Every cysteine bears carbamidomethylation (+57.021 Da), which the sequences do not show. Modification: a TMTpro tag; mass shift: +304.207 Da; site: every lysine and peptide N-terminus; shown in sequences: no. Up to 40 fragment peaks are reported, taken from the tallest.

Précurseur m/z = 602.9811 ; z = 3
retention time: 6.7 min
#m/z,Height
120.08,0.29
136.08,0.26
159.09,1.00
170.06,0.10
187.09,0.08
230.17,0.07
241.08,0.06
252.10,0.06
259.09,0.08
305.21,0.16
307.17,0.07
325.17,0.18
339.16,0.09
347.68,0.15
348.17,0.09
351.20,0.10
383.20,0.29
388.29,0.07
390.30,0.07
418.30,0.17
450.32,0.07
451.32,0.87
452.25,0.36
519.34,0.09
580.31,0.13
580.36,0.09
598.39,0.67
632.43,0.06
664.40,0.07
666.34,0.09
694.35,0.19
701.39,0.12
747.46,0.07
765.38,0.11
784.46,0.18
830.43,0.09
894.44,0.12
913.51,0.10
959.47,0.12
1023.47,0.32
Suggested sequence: M[Oxidation]QNAEEWFK
Est. probability: 0.99
Error: -2.9 ppm
Bond coverage: 8 of 8
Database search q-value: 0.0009
Neutral mass: 1805.921 Da
Termini: one end was not made by the enzyme
Identified fragments:
159.09 imm W
451.32 y1
598.39 y2
452.25 b1
1023.47 b6
120.08 imm F
694.35 b3
784.46 y3
305.21 cleaved tag
580.31 b2
894.44 b5
701.39 b4-CH4SO
959.47 b6-CH4SO
765.38 b4
913.51 y4
830.43 b5-CH4SO
259.09 internal EE
241.08 internal EE-H2O

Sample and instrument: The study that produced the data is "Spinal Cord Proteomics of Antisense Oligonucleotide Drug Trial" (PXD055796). Sample species: Homo sapiens. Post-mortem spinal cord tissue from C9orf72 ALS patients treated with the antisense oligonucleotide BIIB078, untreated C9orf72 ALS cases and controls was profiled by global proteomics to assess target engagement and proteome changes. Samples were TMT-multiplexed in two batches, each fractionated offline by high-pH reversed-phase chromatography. Recorded for this sample: run type: fraction series; material: spinal cord tissue; extract: high-pH reversed-phase peptide fraction; fraction: 86. The digestion used trypsin. MS/MS on Orbitrap Astral, fragmentation by HCD.